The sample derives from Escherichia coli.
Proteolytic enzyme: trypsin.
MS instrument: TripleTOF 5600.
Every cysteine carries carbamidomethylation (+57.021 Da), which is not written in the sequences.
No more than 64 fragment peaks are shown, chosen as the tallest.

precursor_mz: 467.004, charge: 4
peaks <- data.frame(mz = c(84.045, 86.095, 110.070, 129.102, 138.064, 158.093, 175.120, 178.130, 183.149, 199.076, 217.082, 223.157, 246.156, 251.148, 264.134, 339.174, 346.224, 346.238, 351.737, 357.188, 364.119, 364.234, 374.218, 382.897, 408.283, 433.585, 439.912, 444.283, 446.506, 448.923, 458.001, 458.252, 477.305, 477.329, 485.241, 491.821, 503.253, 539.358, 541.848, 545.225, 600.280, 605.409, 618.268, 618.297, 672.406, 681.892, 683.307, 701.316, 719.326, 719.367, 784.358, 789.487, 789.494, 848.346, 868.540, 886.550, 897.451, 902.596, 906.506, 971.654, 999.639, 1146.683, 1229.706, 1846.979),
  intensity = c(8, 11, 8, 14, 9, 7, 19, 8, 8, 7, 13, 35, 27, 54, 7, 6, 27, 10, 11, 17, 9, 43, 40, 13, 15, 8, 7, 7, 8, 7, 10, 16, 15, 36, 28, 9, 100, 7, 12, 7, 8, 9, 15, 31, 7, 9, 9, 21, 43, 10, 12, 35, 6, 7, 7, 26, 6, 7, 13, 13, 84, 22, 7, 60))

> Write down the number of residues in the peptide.
16 residues long.

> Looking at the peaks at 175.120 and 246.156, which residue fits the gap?
Gap 71.036: alanine (A), residue mass 71.037.

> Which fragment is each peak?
[(84.05, "Imm-E-H2O"), (86.10, "Imm-L/I"), (110.07, "Imm-H"), (158.09, "y1-NH3"), (175.12, "y1"), (217.08, "int. TD"), (223.16, "a2"), (246.16, "y2"), (251.15, "b2"), (346.22, "b3-H2O"), (351.74, "b6++"), (357.19, "y3-NH3"), (364.12, "int. M(ox)TD"), (364.23, "b3"), (374.22, "y3"), (382.90, "b10+++"), (485.24, "y4-H2O"), (503.25, "y4"), (600.28, "y5-H2O"), (605.41, "b5"), (701.32, "y6-H2O"), (719.33, "y6"), (789.49, "b7"), (848.35, "y7-H2O"), (868.54, "b8-H2O"), (886.55, "b8"), (999.64, "b9"), (1146.68, "b10"), (1229.71, "b11-H2O")]

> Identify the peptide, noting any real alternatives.
#1 HILLKPSPIM(ox)TDEQAR 0.99

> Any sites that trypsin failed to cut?
It has none.